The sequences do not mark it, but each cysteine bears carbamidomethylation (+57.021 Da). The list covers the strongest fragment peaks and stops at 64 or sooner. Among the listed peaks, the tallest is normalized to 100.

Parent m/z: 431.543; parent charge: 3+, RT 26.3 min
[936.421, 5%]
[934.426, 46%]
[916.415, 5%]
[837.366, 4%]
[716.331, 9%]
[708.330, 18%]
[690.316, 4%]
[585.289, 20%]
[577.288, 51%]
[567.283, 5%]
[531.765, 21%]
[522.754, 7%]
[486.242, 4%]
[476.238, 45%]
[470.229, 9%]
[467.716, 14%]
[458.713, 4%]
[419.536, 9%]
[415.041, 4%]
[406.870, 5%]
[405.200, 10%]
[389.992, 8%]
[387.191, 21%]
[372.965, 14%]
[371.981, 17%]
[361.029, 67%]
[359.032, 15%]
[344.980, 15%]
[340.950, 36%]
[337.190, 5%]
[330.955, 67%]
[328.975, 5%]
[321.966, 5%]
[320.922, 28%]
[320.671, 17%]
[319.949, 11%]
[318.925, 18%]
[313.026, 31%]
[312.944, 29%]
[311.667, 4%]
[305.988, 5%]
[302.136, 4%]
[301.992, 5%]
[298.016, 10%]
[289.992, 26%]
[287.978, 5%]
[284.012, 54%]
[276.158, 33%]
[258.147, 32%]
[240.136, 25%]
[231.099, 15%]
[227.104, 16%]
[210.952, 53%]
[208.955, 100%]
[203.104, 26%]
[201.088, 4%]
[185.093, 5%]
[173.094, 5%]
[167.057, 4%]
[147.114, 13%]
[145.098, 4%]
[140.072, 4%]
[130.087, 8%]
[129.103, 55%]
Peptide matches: {"TEKPEMTAEEK": 0.99}
Chemical formula: C53H89N13O22S
Protein: Cilia- and flagella-associated protein 36 (CFAP36, Q96G28)
Protein positions: 312-322
Species: Homo sapiens
Residues the ladder does not order: T1-E2
Peak assignments: 129.103 = y1-18, 130.087 = y1-17, 147.114 = y1, 203.104 = y3^2, 231.099 = b2, 258.147 = y2-18, 276.158 = y2, 302.136 = internal TAE, 387.191 = y3-18, 405.200 = y3, 458.713 = y8-18^2, 467.716 = y8^2, 476.238 = y4, 486.242 = internal KPEM, 522.754 = y9-18^2, 531.765 = y9^2, 567.283 = b5-18, 577.288 = y5, 585.289 = b5, 690.316 = y6-18, 708.330 = y6, 716.331 = b6, 837.366 = y7, 916.415 = y8-18, 934.426 = y8

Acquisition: Species of origin: Homo sapiens. Fragmentation = HCD.